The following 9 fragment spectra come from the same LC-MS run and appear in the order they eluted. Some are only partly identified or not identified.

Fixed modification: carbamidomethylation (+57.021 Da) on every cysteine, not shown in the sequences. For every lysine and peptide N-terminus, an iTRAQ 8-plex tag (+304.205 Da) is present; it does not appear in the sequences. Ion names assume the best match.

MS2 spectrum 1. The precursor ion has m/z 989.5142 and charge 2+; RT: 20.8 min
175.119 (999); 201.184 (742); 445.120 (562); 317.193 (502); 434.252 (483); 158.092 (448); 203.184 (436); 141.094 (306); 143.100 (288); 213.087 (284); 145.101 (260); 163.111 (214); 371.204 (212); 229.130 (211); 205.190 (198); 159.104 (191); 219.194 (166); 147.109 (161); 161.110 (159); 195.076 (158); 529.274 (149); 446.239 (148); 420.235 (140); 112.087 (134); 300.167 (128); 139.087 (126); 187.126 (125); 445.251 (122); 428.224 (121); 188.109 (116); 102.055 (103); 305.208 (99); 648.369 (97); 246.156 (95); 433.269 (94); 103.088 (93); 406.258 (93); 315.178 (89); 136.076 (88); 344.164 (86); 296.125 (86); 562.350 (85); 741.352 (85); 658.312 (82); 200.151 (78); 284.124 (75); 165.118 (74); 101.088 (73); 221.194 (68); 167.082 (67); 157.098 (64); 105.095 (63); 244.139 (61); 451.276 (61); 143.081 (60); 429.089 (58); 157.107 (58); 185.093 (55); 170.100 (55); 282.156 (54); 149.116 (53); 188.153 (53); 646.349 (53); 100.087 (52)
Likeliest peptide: unassigned

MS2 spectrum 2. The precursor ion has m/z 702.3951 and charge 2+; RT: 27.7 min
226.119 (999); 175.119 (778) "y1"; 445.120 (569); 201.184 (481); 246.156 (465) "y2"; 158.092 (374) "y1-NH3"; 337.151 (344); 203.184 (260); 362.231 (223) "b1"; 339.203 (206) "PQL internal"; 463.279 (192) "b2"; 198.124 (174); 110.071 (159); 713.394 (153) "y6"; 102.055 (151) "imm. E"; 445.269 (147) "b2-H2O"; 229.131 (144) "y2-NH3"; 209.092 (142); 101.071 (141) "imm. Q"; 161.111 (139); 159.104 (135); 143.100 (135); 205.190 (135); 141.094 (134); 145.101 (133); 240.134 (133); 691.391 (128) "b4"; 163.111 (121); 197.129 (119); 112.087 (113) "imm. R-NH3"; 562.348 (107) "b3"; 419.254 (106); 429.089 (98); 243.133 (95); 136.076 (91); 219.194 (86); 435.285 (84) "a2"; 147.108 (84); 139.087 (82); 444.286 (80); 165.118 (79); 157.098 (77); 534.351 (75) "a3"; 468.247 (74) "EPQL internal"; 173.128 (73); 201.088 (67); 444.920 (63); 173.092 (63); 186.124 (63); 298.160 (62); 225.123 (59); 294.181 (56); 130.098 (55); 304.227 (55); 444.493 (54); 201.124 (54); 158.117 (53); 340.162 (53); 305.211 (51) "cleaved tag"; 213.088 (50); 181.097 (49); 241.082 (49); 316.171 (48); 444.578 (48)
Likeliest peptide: GTVEPQLEAR
Reliability: 85%
Mods: only the fixed ones; Molecular formula: C53[13C]7H102N17[15N]O20; Monoisotopic mass: 1402.7723 Da; Error: +2.4 ppm; Cleavages seen: 6 of 9; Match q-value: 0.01

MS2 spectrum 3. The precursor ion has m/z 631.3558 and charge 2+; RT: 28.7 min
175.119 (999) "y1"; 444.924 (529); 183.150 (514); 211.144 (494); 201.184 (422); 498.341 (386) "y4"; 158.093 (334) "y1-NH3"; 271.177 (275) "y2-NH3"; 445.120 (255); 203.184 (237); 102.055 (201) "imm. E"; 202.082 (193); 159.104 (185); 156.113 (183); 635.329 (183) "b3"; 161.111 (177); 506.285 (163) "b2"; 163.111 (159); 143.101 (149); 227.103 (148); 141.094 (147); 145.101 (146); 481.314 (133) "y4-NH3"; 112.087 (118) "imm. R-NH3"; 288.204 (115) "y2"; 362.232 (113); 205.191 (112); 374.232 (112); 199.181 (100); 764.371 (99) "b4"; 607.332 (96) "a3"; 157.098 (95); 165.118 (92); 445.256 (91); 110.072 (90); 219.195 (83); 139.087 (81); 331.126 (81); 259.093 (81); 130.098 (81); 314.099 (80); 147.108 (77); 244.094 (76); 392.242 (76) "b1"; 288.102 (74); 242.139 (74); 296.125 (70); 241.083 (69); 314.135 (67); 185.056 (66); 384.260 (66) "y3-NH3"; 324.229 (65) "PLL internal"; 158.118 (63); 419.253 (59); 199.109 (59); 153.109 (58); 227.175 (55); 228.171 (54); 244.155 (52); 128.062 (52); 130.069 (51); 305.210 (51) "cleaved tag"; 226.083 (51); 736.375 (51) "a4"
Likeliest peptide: SNEEPLLR
Reliability: 95%
Mods: only the fixed ones; Molecular formula: C47[13C]7H92N15[15N]O18; Monoisotopic mass: 1260.6981 Da; Error: -0.8 ppm; Cleavages seen: 6 of 7; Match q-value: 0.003

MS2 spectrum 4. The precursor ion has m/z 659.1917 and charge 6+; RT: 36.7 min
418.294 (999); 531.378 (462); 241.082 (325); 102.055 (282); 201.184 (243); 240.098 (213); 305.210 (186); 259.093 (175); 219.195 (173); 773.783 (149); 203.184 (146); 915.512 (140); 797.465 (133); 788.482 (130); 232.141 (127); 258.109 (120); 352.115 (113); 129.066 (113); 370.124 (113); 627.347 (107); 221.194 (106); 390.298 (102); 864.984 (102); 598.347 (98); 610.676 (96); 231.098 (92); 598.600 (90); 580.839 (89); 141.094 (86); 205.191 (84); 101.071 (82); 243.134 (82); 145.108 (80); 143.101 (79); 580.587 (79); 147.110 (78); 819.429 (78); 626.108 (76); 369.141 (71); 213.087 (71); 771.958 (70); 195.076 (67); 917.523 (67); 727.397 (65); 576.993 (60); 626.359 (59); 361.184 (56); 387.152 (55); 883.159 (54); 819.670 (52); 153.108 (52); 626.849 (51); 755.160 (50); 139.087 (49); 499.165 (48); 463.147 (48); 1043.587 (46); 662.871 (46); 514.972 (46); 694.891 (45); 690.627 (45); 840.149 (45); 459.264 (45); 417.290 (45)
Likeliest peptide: not identified

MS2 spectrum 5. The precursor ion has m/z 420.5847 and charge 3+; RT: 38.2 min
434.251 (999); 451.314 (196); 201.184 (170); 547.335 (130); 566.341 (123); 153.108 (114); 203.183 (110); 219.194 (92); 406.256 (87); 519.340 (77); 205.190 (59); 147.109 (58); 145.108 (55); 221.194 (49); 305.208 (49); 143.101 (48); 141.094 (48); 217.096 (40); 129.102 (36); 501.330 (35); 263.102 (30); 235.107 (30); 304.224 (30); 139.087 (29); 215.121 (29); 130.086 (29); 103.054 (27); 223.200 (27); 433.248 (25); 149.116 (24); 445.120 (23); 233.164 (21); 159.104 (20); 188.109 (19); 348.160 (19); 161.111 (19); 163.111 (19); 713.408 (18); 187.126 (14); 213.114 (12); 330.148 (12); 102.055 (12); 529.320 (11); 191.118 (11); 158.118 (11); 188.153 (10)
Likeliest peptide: no confident match

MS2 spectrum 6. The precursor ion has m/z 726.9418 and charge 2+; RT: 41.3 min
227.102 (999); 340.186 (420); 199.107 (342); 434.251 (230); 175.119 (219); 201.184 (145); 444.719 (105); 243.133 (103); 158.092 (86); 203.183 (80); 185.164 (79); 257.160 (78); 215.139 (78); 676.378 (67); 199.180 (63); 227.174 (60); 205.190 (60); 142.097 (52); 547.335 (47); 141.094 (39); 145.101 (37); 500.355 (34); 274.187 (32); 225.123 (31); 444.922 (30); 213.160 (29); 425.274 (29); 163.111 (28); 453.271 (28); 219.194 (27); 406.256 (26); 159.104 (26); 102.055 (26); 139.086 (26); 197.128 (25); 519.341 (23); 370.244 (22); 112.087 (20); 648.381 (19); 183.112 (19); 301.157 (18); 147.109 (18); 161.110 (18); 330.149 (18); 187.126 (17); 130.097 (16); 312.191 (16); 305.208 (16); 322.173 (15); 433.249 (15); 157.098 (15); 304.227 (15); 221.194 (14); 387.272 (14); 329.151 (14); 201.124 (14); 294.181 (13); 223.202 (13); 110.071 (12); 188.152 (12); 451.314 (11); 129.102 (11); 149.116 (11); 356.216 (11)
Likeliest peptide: not identified

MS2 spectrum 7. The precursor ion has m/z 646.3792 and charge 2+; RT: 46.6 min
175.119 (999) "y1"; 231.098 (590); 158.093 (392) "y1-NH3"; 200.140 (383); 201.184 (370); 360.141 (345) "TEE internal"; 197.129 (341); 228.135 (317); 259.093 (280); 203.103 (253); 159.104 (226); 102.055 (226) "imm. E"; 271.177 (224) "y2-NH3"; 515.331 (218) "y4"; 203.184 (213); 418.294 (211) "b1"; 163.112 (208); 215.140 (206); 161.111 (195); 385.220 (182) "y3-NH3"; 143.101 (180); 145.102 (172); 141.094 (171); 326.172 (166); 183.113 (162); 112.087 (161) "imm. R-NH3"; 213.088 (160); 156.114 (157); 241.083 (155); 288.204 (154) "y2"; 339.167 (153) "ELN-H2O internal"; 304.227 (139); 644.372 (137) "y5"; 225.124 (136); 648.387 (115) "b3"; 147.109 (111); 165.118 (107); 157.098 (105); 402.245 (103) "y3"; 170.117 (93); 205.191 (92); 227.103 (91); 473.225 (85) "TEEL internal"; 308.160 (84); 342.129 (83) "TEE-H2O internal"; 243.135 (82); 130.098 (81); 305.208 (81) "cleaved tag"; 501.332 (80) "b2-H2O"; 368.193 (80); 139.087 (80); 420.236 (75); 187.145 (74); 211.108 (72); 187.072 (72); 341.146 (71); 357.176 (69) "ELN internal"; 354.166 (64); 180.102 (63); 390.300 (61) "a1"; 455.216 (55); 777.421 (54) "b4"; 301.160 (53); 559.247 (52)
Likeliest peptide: ITEELNLR
Reliability: 95%
Mods: only the fixed ones; Molecular formula: C49[13C]7H98N15[15N]O18; Monoisotopic mass: 1290.7450 Da; Error: -0.9 ppm; Cleavages seen: 6 of 7; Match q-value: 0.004

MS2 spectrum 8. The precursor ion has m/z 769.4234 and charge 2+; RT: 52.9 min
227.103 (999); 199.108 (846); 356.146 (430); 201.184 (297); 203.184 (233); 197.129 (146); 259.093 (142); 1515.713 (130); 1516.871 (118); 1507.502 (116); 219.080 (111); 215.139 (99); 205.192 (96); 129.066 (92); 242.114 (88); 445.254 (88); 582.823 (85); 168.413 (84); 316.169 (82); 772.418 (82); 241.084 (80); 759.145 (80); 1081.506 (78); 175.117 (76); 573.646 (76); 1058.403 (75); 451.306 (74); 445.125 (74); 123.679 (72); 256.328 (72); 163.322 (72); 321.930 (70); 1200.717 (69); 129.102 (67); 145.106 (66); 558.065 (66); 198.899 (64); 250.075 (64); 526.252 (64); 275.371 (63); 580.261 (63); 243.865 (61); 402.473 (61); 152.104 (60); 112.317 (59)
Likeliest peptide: unidentified

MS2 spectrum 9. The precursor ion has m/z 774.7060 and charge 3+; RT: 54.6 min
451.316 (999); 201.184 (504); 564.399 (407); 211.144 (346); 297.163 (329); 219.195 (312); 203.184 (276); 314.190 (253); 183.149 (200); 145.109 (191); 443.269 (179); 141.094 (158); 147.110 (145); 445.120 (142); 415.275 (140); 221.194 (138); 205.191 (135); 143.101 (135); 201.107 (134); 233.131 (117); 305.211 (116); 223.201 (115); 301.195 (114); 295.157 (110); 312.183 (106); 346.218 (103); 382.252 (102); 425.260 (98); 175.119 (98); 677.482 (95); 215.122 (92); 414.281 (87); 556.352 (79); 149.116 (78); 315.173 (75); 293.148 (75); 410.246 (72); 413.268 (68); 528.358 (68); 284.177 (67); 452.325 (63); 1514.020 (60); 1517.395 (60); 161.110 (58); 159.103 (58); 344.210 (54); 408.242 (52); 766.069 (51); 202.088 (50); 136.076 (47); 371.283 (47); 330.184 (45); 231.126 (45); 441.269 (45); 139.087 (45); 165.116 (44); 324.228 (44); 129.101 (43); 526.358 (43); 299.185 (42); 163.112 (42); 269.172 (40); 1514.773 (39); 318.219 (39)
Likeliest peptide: none found

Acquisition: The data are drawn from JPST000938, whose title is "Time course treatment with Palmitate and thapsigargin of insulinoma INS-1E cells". The material is from Rattus rattus. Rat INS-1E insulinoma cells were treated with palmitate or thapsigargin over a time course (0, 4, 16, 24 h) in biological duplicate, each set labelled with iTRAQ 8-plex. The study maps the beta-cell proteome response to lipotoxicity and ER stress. Recorded for this sample: material: INS-1E insulinoma cells; strain: INS-1E. The peptides come from proteins digested with trypsin. Instrument and fragmentation method: LTQ Orbitrap Velos, HCD.